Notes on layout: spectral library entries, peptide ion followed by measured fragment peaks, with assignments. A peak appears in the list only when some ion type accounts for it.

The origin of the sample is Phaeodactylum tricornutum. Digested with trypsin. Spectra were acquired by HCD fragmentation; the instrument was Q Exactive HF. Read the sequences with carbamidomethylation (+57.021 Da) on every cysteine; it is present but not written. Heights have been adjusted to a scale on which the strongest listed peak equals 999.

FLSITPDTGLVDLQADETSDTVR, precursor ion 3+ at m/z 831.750
120.081 999 immonium F
175.119 506 y1
201.123 288 LS internal
213.087 369 PD internal
217.082 92 DT internal
229.119 92 DL internal
233.165 329 a2
261.160 248 b2
284.161 57 SIT-H2O internal
302.171 72 SIT internal
330.179 90 b3-H2O
348.192 111 b3
375.235 279 y3
484.243 84 PDTGL internal
577.300 85 y5
583.308 71 PDTGLV internal
678.340 245 y6
807.375 122 y7
922.409 362 y8
932.483 62 b9
993.441 658 y9
1104.474 216 y10-NH3
1121.505 96 y10
1349.611 85 y12
Match confidence: very strong, 99%